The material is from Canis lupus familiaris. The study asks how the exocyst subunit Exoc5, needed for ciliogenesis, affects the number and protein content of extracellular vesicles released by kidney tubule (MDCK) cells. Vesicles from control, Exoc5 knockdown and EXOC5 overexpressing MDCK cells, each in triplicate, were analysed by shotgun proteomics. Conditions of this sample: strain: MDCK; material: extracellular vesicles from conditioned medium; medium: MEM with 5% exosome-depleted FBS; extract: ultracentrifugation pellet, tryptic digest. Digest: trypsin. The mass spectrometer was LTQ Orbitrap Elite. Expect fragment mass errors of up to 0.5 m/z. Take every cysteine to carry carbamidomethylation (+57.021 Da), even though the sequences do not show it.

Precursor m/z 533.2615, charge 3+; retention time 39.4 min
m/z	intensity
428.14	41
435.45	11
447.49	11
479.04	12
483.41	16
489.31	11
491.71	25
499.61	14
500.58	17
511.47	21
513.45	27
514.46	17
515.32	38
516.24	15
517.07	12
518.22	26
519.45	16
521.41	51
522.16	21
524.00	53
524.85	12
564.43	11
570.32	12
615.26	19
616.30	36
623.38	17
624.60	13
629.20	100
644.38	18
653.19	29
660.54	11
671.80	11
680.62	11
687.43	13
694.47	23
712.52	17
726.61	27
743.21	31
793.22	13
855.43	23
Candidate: KEDLEQPAAPQEDK 0.90
Modifications: none
Theoretical neutral mass: 1596.7631 Da
Error: -0.3 ppm
Intensity explained: 20%
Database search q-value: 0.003
Source protein: Gamma-synuclein (SNCG, A0A8C0LYY3)
Measured neutral mass: 1596.763 Da
Order not fixed by the main ion series: K1-E5, P7-A8, P10-K14
Interpreted peaks:
y8++: 428.14
b9++: 491.71
b5+: 615.26
y5+: 616.30
y6+: 687.43
b13++ or y13-H2O++: 726.61
y8+: 855.43